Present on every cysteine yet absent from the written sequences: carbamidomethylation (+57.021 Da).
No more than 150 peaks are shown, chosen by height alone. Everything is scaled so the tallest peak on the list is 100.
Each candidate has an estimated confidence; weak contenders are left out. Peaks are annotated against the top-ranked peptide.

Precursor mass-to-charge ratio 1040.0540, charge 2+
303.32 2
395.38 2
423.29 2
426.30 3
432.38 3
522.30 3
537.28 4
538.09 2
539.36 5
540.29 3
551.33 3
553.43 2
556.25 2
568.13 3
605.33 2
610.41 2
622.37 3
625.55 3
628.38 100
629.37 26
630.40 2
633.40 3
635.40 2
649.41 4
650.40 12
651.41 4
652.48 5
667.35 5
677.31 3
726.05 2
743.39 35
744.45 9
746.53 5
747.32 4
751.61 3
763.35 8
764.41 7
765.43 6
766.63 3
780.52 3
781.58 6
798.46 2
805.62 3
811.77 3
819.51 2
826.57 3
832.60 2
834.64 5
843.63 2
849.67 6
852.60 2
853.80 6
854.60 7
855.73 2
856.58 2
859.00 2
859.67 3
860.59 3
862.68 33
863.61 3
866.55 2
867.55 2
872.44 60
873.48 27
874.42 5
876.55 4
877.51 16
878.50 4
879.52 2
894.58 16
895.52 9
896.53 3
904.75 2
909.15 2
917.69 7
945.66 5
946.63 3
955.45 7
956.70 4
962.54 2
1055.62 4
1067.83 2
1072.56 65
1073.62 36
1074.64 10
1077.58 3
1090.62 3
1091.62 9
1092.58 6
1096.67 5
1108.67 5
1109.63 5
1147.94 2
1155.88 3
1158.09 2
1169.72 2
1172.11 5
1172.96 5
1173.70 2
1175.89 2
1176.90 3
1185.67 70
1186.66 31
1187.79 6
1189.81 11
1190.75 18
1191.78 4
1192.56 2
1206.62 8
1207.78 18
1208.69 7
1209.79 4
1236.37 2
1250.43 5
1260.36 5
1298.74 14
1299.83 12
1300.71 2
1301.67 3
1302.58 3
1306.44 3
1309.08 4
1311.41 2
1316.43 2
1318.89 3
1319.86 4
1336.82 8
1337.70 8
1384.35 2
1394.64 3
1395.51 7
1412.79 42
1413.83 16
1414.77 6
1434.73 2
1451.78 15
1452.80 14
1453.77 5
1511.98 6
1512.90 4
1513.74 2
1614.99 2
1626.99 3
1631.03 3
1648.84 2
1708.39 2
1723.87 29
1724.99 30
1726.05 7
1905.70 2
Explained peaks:
303.32  y2
432.38  y3
551.33  b5-NH3
610.41  y5-H2O
628.38  y5
629.37  y5 M+1
649.41  b6-H2O
650.40  b6-NH3
651.41  b6-NH3 M+1
667.35  b6
743.39  y6
744.45  y6 M+1
763.35  b7-H2O
781.58  b7
862.68  y15^2+
866.55  a8
872.44  y7
873.48  y7 M+1
876.55  b8-H2O
877.51  b8-NH3
878.50  b8-NH3 M+1
894.58  b8
895.52  b8 M+1
1055.62  y9-NH3
1072.56  y9
1073.62  y9 M+1
1090.62  b10-H2O
1091.62  b10-NH3
1092.58  b10-NH3 M+1
1108.67  b10
1185.67  y10
1186.66  y10 M+1
1189.81  b11-H2O
1190.75  b11-NH3
1191.78  b11-NH3 M+1
1207.78  b11
1208.69  b11 M+1
1298.74  y11
1299.83  y11 M+1
1336.82  b12
1337.70  b12 M+1
1412.79  y12
1413.83  y12 M+1
1451.78  b13
1452.80  b13 M+1
1723.87  y15
1724.99  y15 M+1
Call: LNKPDVNILTVEDPVEQR
Confidence: 99%
Other candidates: none found
Molecular formula: C90H151N25O31 | Mass error: -3.5 ppm | Backbone bonds with an ion: 11 of 17 | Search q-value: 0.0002 | Neutral mass: 2078.093 Da

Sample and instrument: Recorded for this sample: organism: Bdellovibrio bacteriovorus; material: cells; extract: sucrose gradient top fraction (soluble cytosolic proteins); method: LTQ Orbitrap Velos, CID, 120 min stepped gradient. Proteins were proteolysed with trypsin. Spectra were acquired by CID fragmentation. Fragments were measured at unit resolution, so match them within 0.5 m/z.